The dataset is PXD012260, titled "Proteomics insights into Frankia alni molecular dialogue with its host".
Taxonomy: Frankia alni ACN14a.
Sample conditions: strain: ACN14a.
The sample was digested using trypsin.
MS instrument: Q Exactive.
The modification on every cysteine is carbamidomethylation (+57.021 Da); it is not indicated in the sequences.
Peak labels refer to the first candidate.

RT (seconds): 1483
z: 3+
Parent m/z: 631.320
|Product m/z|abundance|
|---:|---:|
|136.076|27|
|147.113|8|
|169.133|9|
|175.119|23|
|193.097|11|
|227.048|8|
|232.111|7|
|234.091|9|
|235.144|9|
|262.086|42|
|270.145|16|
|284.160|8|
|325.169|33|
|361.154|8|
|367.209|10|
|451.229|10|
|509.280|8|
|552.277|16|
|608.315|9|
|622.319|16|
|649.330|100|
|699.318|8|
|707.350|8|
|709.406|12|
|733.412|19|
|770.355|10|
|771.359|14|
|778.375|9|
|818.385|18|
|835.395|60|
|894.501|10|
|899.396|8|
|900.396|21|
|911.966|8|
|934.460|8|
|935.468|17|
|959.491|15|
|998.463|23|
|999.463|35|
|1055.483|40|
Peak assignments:
175.12: y1 +R
451.23: y3 +FE
552.28: y4 +T
649.33: y5 +P
325.17: y5++
778.38: y6 +E
835.40: y7 +G
998.46: y8 +Y
1055.48: y9 +G
818.39: y15++
894.50: b9
622.32: b12++ +YGE
136.08: imm(Y)
Proposed sequence: KKPPEGTVGYGEPTFER
Confidence in the match: 0.99
Modifications: none
Formula: C85H130N22O27
Monoisotopic mass: 1890.9476 Da
Matched intensity: 53%
Backbone bonds with an ion: 9 of 16
Protein match: ATP-dependent helicase (FRAAL3782, Q0RJ87)
Protein positions: 415-431
Species: Frankia alni
Stretches of unproven order: P3-V8, F15-E16
Likely also present: TCVEAFM[+15.9949]NSGK [z=2] - y1 147.11, b2 262.09, b3 361.15, y6 699.32, y7 770.36, y8 899.40